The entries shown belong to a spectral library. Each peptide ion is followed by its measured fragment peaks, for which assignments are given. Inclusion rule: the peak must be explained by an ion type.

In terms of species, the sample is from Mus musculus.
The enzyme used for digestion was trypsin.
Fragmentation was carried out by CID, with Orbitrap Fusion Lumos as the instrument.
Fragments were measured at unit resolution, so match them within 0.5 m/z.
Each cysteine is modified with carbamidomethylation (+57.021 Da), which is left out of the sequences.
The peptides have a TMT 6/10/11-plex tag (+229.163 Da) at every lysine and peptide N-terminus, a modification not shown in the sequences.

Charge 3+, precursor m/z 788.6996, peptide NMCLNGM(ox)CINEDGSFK
    376.39 (71) <y1>
    377.41 (14) <y1 M+1>
    513.62 (18) <y7++>
    523.49 (100) <y2>
    524.52 (32) <y2 M+1>
    610.57 (35) <y3>
    611.62 (13) <y3 M+1>
    614.16 (22) <b8++>
    635.43 (18) <b3>
    667.51 (85) <y4>
    668.51 (35) <y4 M+1>
    748.46 (42) <b4>
    749.46 (19) <b4 M+1>
    751.80 (19) <y11++>
    764.48 (23) <y5-H2O>
    782.50 (16) <y5>
    849.66 (19) <b12++>
    862.43 (51) <b5>
    863.44 (25) <b5 M+1>
    878.14 (22) <b13++>
    893.49 (12) <y6-H2O>
    911.50 (25) <y6>
    912.65 (56) <b14-H2O++>
    919.46 (14) <b6>
    921.65 (35) <b14++>
    986.22 (44) <b15-H2O++>
    1025.50 (59) <y7>
    1026.48 (35) <y7 M+1>
    1066.45 (45) <b7>
    1067.43 (29) <b7 M+1>
    1226.47 (14) <b8>
    1339.52 (37) <b9>
Match probability: 99%

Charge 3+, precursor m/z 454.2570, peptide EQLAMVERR
    166.10 (91) <y2++>
    175.06 (32) <y1>
    345.59 (25) <y5++>
    442.21 (40) <y3-H2O or b6-H2O++>
    448.29 (100) <prec-H2O+++>
    487.22 (66) <b2>
    488.27 (13) <b2 M+1>
    501.93 (25) <y8++>
    542.26 (36) <y4-NH3>
    559.29 (16) <y4>
    593.84 (100) <b8++>
    600.30 (59) <b3>
    671.30 (51) <b4>
    690.31 (18) <y5>
    802.40 (28) <b5>
    901.46 (15) <b6>
    1030.48 (63) <b7>
    1031.45 (28) <b7 M+1>
Match probability: 99%